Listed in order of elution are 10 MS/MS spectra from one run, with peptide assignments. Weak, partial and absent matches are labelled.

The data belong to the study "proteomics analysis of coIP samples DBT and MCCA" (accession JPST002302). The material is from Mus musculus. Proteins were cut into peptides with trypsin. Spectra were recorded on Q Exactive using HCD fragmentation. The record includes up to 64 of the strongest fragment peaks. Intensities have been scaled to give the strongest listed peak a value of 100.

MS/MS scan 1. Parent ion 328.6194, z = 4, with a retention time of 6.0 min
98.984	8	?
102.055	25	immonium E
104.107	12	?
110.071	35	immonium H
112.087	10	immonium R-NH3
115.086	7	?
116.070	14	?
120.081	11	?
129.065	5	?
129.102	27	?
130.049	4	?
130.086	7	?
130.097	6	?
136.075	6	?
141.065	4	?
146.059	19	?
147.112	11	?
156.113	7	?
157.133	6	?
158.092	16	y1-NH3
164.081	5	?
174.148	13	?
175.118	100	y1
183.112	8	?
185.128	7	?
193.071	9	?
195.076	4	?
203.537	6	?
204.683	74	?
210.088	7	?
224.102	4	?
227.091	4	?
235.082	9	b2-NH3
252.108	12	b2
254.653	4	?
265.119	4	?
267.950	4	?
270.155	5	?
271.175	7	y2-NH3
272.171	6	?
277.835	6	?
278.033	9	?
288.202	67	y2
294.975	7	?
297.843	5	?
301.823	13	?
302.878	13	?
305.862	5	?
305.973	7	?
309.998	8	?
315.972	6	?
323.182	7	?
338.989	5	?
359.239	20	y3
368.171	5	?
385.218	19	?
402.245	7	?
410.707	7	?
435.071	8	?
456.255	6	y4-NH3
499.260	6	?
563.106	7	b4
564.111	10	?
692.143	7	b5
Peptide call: NHEEEM[+15.9949]NALR plus an iron(III) ion in place of three protons (+52.911 Da), site not determined
Confidence: 0.90
Competing matches: none in contention

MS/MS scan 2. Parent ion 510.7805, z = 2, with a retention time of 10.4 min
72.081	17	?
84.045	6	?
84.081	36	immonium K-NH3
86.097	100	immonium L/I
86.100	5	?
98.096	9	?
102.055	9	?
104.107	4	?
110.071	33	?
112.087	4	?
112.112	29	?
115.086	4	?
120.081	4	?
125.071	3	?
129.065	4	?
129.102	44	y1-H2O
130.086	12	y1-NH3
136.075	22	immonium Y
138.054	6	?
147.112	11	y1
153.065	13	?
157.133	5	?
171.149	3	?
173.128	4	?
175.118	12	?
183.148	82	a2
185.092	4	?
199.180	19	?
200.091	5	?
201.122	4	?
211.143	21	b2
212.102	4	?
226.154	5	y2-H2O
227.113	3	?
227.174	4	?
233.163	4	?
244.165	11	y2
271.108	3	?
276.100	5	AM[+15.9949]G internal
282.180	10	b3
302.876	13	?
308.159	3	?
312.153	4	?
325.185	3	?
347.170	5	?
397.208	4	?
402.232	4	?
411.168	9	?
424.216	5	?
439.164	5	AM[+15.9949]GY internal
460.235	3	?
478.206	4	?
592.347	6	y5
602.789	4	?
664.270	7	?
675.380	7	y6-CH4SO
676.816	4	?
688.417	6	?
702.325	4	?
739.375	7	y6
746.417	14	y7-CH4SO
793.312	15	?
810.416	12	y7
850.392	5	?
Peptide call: [+26.0157]-ALAM[+15.9949]GYKPK
Confidence: 0.80
Competing matches: none in contention

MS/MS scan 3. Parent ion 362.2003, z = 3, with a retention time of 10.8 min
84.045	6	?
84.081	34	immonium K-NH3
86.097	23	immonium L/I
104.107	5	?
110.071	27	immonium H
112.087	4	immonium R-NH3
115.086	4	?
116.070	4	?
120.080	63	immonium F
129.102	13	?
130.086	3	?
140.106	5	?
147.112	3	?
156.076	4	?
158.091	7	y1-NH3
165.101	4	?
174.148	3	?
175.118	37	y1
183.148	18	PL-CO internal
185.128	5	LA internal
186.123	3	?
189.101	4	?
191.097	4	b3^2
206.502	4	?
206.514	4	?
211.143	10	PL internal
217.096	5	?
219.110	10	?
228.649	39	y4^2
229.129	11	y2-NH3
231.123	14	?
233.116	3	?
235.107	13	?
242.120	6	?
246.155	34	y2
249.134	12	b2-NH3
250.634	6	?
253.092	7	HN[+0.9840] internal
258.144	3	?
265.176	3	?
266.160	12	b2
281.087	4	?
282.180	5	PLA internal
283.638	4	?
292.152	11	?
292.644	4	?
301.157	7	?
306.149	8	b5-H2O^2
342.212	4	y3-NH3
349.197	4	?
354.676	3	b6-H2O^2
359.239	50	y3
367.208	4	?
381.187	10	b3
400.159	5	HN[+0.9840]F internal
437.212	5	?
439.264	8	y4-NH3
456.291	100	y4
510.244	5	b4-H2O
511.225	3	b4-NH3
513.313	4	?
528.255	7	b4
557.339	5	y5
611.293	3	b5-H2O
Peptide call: KHN[+0.9840]FTPLAR
Confidence: 0.99
Competing matches: none in contention

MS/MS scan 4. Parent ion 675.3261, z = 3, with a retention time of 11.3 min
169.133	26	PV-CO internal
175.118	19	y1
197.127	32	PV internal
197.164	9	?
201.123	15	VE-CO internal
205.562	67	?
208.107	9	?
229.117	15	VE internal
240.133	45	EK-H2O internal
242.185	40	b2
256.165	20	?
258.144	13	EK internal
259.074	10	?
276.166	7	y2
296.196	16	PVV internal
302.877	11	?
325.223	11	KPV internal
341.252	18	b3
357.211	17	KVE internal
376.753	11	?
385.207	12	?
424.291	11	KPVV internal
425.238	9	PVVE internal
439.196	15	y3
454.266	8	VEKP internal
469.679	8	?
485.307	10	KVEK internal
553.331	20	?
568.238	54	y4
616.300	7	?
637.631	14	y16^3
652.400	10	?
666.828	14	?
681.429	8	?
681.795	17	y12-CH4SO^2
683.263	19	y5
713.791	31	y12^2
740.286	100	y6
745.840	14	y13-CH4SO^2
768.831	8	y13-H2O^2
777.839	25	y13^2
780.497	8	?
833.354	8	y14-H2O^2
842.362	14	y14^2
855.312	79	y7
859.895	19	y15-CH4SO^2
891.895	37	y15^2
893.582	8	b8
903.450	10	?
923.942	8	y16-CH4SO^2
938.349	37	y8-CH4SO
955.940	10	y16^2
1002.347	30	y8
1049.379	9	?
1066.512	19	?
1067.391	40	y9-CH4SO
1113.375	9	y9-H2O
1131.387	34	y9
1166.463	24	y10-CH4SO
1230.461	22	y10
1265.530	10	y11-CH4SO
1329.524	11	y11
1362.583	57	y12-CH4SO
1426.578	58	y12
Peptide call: IKVEKPVVEM[+15.9949]DGDEM[+31.9898]TR
Confidence: 0.90
Competing matches: none in contention

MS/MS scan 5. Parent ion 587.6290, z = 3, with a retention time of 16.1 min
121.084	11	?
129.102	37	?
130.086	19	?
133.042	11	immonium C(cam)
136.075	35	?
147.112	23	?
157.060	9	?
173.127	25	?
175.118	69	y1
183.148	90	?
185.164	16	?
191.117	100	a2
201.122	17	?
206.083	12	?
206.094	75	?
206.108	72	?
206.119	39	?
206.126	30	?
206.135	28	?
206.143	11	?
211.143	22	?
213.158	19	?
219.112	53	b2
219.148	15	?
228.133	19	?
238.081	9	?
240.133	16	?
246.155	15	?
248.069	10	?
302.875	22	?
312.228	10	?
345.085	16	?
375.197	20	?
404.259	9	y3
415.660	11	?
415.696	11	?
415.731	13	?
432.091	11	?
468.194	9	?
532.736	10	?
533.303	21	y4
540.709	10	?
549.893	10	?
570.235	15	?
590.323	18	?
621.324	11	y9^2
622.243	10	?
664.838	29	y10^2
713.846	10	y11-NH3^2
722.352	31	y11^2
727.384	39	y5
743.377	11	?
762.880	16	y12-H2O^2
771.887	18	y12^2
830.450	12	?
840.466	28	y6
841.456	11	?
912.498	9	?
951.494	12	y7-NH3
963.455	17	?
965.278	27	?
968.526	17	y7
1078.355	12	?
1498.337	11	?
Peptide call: AFVDSC[+57.0215]LQLH[+57.0215]ETKR
Confidence: 0.65
Competing matches: AFVDSC[+57.0215]LQLHE[+57.0215]TKR 0.05
The doubt is over which residue is modified.

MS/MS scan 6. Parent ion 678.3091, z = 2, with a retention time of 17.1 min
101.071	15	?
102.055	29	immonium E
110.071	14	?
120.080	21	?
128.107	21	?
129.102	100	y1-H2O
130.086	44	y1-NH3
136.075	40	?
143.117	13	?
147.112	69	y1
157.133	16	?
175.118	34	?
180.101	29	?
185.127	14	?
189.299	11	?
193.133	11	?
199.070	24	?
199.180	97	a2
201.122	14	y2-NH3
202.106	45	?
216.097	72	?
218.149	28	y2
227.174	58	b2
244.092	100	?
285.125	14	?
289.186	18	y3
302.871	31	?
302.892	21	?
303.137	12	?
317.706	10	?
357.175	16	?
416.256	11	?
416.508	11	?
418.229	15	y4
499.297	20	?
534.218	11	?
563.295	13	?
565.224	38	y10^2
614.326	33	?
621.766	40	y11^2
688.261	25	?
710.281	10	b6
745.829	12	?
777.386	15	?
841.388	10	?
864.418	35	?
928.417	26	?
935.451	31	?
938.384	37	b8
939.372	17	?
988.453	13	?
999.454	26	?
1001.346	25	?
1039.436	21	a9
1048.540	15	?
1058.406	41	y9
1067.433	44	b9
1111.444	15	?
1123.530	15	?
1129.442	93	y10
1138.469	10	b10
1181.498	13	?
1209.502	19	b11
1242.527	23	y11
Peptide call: ILAC[+57.0215]DDLDEAAK with a sodium ion in place of a proton (+21.982 Da) (unlocalised)
Confidence: 0.90
Competing matches: none in contention

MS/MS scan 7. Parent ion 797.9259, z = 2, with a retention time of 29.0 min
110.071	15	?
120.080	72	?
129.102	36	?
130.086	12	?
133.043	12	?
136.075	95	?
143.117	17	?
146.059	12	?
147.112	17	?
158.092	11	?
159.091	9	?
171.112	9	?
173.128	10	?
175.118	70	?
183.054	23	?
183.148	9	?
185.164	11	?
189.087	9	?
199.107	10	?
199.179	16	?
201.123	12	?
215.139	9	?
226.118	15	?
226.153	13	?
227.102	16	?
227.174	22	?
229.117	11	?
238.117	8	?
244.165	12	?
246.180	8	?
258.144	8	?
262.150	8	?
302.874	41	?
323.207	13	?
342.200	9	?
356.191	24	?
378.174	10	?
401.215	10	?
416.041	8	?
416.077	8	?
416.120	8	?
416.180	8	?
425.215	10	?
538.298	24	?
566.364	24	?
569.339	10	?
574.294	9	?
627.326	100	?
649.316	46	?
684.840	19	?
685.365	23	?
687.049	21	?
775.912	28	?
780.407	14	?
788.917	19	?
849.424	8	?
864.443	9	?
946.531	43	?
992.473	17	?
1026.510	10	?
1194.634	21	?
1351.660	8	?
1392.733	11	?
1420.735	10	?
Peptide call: no reliable match

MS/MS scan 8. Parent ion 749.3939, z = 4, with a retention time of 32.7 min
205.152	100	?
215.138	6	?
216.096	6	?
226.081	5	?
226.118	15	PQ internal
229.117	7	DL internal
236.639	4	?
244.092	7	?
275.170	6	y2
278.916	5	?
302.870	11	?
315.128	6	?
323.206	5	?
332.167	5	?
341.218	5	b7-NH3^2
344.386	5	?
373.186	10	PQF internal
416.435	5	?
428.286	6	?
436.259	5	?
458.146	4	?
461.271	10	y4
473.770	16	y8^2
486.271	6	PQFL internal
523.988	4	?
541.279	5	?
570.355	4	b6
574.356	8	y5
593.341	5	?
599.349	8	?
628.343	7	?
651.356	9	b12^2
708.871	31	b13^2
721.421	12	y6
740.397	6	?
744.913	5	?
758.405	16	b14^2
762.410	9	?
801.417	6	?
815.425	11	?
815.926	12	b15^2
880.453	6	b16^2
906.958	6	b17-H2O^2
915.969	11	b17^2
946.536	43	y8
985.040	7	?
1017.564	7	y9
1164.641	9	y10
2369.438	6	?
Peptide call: KAGLSLKDM[+15.9949]DLIDVN[+0.9840]EAFAPQFLSVQK
Confidence: 0.60
Competing matches: KAGLSLKDM[+15.9949]DLIDVNEAFAPQFLSVQK as its M+1 isotope 0.35
Deamidation and a 13C precursor both add about 1 Da.

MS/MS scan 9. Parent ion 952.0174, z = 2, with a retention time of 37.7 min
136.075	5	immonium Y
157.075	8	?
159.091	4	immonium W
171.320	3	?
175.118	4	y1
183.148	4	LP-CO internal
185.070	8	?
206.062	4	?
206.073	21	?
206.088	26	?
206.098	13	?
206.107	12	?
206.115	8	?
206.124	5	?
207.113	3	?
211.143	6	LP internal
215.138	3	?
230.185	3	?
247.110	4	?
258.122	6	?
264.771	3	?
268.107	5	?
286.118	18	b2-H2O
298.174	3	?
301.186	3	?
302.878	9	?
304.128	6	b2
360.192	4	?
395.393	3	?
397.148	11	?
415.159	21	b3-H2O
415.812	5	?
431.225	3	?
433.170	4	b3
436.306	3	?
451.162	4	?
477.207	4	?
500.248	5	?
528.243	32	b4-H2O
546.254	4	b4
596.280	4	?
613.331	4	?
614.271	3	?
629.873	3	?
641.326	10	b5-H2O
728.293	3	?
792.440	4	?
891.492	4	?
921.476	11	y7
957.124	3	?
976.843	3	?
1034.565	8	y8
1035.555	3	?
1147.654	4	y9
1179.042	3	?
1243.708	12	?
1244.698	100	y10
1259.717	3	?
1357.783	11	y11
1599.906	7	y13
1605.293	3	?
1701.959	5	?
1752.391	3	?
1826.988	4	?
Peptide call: W[+15.9949]TELLPLIQQYEVVR
Confidence: 0.75
Competing matches: none in contention

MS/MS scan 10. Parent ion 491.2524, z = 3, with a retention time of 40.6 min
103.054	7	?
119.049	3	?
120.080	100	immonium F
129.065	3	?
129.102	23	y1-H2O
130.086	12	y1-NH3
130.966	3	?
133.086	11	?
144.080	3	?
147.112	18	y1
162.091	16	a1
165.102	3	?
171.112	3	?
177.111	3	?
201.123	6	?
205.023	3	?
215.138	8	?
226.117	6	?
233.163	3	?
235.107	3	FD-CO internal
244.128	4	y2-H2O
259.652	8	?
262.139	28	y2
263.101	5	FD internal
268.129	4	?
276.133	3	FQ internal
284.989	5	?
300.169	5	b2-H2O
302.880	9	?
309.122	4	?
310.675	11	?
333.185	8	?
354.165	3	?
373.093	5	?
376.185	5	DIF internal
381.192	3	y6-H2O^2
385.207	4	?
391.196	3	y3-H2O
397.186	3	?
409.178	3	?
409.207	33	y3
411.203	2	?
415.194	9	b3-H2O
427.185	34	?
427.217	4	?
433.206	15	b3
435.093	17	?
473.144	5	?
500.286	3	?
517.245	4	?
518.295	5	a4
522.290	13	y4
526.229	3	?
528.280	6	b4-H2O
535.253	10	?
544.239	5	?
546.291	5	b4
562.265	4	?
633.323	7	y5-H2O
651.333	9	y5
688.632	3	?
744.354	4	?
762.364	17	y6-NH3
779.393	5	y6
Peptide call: [+42.0106]-FKDIFQEIFDK
Confidence: 0.85
Competing matches: none in contention